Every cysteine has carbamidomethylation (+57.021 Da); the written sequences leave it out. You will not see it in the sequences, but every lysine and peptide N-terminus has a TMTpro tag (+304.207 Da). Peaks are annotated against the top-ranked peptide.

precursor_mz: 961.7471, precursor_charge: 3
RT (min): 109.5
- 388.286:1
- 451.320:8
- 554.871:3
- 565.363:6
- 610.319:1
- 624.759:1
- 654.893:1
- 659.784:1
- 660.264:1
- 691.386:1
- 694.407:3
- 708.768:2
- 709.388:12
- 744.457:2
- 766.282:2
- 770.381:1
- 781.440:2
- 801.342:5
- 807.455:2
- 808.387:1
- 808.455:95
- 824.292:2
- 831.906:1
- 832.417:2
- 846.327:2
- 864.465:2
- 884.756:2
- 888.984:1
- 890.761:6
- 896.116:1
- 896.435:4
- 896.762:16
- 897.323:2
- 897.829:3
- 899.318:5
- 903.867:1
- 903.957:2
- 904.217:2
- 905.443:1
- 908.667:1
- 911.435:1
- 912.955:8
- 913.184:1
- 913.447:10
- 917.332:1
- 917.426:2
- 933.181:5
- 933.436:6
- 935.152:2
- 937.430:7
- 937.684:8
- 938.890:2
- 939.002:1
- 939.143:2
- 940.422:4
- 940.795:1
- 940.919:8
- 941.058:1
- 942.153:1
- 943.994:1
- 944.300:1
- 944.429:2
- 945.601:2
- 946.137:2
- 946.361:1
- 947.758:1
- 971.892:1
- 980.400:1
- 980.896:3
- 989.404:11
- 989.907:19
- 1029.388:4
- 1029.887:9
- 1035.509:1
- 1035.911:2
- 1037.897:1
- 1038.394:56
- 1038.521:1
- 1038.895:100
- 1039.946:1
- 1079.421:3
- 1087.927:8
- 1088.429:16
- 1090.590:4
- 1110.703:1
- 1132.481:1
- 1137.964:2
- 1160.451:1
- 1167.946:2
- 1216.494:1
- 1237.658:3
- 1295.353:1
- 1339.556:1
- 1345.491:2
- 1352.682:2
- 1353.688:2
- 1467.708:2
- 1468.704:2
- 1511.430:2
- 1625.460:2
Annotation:
| m/z | ion |
|---|---|
| 451.32 | y1 +K |
| 565.36 | y2 +N |
| 694.41 | y3 +E |
| 781.44 | y4 +S |
| 1345.49 | y8 |
| 708.77 | y9²⁺ +A |
| 766.28 | y10²⁺ +D |
| 897.32 | y12²⁺ +FD |
| 1038.39 | y15²⁺ +PGQ |
| 1087.93 | y16²⁺ +V |
| 1216.49 | y19²⁺ +ASV |
| 610.32 | b3 +M(ox)AS |
| 709.39 | b4 +V |
| 808.46 | b5 +V |
| 1090.59 | b8 +PGQ |
| 1237.66 | b9 +F |
| 1352.68 | b10 +D |
| 1467.71 | b11 +D |
| 1132.48 | y7-H3PO4 |
| 659.78 | y9-H3PO4²⁺ |
| 989.40 | y15-H3PO4²⁺ |
| 1029.39 | y15-H2O²⁺ |
| 1029.89 | y15-NH3²⁺ |
| 1079.42 | y16-NH3²⁺ |
| 744.46 | b5-CH4SO |
| 660.26 | internal PGQFDD |
| 897.83 | y12²⁺+i |
| 989.91 | y15-H3PO4²⁺+i |
| 1038.90 | y15²⁺+i |
| 1088.43 | y16²⁺+i |
| 1353.69 | b10+i |
| 1468.70 | b11+i |
Suggested sequence: M(ox)ASVVPGQFDDADS(ph)S(ph)DSENK (80%) / M(ox)ASVVPGQFDDADSS(ph)DS(ph)ENK (10%) / M(ox)ASVVPGQFDDADS(ph)SDS(ph)ENK (5%)
The fragments leave the site open.
Species: Mus musculus
Precursor neutral mass: 2882.219 Da

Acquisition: The sample was taken from Mus musculus. Recorded for this sample: material: bone marrow-derived macrophages. Protease used: trypsin. The instrument was Orbitrap Eclipse, and the fragmentation method was CID.